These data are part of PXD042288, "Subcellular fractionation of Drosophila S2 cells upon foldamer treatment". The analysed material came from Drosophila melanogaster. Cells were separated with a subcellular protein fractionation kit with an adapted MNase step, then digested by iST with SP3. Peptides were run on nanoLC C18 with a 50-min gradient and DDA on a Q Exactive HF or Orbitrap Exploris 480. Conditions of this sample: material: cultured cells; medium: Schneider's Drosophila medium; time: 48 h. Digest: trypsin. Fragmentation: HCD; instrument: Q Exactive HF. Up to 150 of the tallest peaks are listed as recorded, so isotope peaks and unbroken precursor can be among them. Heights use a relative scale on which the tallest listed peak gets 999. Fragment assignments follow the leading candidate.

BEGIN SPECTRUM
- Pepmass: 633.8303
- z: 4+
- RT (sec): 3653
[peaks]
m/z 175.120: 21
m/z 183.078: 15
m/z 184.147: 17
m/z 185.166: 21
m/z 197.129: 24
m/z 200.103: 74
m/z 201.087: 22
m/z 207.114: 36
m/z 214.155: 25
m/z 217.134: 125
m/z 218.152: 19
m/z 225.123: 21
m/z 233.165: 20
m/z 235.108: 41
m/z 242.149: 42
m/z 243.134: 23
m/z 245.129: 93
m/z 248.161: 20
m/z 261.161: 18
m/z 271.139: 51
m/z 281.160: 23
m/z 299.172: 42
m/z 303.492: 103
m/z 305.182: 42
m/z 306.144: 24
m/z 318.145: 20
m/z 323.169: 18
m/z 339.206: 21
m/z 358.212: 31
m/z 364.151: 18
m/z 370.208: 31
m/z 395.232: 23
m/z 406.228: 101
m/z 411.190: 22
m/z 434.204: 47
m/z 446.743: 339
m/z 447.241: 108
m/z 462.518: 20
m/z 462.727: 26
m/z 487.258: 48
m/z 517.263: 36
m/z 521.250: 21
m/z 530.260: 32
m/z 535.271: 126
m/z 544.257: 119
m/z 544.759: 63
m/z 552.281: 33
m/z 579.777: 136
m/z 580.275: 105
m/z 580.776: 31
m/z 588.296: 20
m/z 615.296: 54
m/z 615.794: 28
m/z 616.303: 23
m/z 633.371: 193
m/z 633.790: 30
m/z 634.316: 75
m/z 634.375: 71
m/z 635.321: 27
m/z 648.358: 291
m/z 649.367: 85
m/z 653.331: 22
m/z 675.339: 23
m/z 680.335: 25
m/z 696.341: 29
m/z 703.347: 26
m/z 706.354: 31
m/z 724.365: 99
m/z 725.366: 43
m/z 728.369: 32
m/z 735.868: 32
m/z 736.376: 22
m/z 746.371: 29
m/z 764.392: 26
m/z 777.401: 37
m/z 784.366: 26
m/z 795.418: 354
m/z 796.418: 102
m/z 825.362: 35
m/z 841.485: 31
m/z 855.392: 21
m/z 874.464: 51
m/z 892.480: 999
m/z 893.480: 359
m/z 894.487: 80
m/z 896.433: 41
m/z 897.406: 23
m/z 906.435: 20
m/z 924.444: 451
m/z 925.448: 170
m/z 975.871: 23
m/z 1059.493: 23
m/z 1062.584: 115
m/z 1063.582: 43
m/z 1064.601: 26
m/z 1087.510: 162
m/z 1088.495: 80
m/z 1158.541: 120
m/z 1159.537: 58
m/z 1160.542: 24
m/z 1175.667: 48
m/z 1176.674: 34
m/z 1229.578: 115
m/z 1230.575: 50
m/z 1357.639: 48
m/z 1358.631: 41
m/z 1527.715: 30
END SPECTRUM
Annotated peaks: 892.480 = y8, 924.444 = b9, 893.480 = y8+i, 795.418 = y7, 446.743 = y8^2, 648.358 = y6, 925.448 = b9+i, 1087.510 = b10, 579.777 = b11^2, 535.271 = y5, 217.134 = int. PF-CO, 1158.541 = b11, 544.257 = b10^2, 1229.578 = b12, 1062.584 = y10, 447.241 = y8^2+i, 580.275 = b11^2+i, 796.418 = y7+i, 406.228 = y4, 724.365 = b7, 245.129 = int. PF, 649.367 = y6+i, 894.487 = y8+2i, 200.103 = int. AQ, 544.759 = b10^2+i, 1159.537 = b11+i, 615.296 = b12^2, 271.139 = int. AAQ, 874.464 = y8-H2O, 1230.575 = b12+i, 487.258 = int. PFLE, 1357.639 = b13, 1175.667 = y11, 434.204 = int. YAAQ, 1063.582 = y10+i, 725.366 = b7+i, 242.149 = int. QL, 299.172 = int. QLG, 305.182 = y3, 1358.631 = b13+i, 235.108 = int. YA, 777.401 = b8-H2O, 517.263 = y5-H2O, 207.114 = int. YA-CO, 1176.674 = y11+i, 552.281 = b5, 735.868 = b14^2, 358.212 = int. IPF, 370.208 = int. AQLG, 706.354 = b7-H2O, 580.776 = b11^2+2i, 615.794 = b12^2+i, 462.727 = b9^2, 214.155 = int. QL-CO, 1160.542 = b11+2i, 306.144 = int. YAA, 675.339 = int. PFLETS, 243.134 = int. LE, 736.376 = b14^2+i, 653.331 = b6, 201.087 = int. AE, 225.123 = int. LE-H2O, 906.435 = b9-H2O, 233.165 = int. FL-CO, 218.152 = y2, 364.151 = int. AEY, 261.161 = int. FL, 183.078 = int. AE-H2O
Candidate: VVDHTTAAEYAAQLGIPFLETSAK
Confidence: very high
Modified residues: none
Chemical formula: C114H178N28O37
Bonds covered: 16 of 23
Protein: FI01544p (Rab1, O18332)
Species: Drosophila melanogaster
Measured neutral mass: 2531.292 Da